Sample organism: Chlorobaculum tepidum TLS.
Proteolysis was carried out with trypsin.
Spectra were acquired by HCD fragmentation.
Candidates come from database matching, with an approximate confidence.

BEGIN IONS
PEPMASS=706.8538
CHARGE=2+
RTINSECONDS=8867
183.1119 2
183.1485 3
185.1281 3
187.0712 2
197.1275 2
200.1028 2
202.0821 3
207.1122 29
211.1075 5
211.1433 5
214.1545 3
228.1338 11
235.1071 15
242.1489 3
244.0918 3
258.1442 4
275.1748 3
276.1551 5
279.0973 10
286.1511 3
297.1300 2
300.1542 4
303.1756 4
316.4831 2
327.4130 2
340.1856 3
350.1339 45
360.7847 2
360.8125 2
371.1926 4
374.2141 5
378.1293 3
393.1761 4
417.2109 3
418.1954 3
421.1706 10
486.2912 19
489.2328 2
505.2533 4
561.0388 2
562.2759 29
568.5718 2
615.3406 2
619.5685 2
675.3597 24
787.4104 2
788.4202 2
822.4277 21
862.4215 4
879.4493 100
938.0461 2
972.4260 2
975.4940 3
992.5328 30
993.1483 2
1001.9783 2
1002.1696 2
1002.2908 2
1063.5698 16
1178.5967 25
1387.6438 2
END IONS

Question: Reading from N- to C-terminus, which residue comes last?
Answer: Arginine, written R.

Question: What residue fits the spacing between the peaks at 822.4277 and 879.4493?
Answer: Measured gap 57.0216 versus residue mass 57.0215: a match to glycine (G).

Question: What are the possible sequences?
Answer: {"AYDALGFLGMAQR": "99%"}

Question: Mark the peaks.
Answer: y2 303.18, y3 374.21, y4 505.25, y5 562.28, y6 675.36, y7 822.43, y8 879.45, y9 992.53, y10 1063.57, y11 1178.60, b2 235.11, b3 350.13, b4 421.17, y2-NH3 286.15, y8-NH3 862.42, a2 207.11, a4 393.18, internal-AL 185.13, internal-DA 187.07, internal-AQ 200.10, internal-ALG 242.15, internal-YD 279.10, internal-DAL 300.15

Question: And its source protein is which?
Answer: thioredoxin-dependent peroxiredoxin (bcp-2, Q8KAZ7), residues 100 to 112.